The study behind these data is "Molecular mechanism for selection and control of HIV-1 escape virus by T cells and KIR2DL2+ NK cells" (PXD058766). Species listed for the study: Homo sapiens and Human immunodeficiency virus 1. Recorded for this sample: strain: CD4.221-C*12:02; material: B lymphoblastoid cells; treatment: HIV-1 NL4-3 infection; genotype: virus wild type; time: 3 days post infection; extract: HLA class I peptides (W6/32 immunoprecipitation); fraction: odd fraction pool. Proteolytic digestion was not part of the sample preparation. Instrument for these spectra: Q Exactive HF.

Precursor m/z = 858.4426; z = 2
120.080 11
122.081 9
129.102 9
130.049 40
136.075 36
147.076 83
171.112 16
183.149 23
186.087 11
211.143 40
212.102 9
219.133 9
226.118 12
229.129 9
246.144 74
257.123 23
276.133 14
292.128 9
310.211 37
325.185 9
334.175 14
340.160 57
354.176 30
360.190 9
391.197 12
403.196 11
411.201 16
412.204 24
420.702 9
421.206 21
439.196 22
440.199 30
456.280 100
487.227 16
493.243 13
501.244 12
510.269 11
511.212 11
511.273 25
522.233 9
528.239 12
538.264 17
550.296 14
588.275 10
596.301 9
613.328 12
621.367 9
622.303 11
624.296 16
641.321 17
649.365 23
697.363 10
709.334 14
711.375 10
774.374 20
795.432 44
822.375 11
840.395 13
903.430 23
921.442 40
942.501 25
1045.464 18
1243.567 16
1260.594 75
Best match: VAYSPQQFPNQPLVQ
Match confidence: 0.99
Modifications: none
Intensity explained: 69%
Precursor neutral mass: 1714.871 Da
Residues the ladder does not order: V1-A2, P5-Q7, P9-Q11, P12-L13
Peaks accounted for:
imm(F)	120.080
y_1-NH3	130.049
imm(Y)	136.075
y_1	147.076
b_2	171.112
int(PL-CO)	183.149
int(PL)	211.143
int(PN)	212.102
int(PQ)	226.118
int(QQ-CO)	229.129
y_2	246.144
int(QQ)	257.123
int(QF)	276.133
int(PLV)	310.211
b_3	334.175
int(PNQ)	340.160
int(PQQ)	354.176
b_4-H2O	403.196
b_4	421.206
y_4	456.280
int(QFPN)	487.227
int(PQQF)	501.244
int(PNQPL)	550.296
int(PNQPLV)	649.365
b_7	774.374
y_7	795.432
b_8-H2O	903.430
b_8	921.442
y_8	942.501
b_11-NH3	1243.567
b_11	1260.594